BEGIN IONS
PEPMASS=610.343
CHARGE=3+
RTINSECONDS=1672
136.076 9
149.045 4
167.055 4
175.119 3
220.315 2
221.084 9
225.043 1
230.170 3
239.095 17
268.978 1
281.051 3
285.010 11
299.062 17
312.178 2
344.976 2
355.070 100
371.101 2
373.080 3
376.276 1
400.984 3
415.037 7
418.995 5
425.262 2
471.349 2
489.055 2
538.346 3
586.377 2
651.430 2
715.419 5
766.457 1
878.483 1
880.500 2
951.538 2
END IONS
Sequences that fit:
#1 K[+229.1629]LDEYANDIIIHR (98%)
PTMs: a TMT 6/10/11-plex tag on K1; Elemental formula: C79[13C]4H134N21[15N]O24; Matched intensity: 16%; Backbone bonds with an ion: 11 of 12; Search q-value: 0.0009; From protein: Fructose-1,6-bisphosphatase class 1 (fbp, A0A6P1ZK35); Taxon: Oceanidesulfovibrio marinus; Observed mass: 1828.007 Da; Order not shown by the fragments: K1-L2
Peak assignments: imm Y = 136.076; y1 = 175.119; cleaved tag = 230.170; y2 = 312.178; y3 = 425.262; b2 = 471.349; y4 = 538.346; b3 = 586.377; y5 = 651.430; b4 = 715.419; y6 = 766.457; b5 = 878.483; y7 = 880.500; y8 = 951.538

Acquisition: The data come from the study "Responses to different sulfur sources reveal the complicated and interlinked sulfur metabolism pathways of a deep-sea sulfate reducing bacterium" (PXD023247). In terms of species, the sample is from Oceanidesulfovibrio marinus. The sample: run type: fraction series; strain: CS1; material: cells. Digest: trypsin. Instrument: Q Exactive Plus; fragmentation: HCD.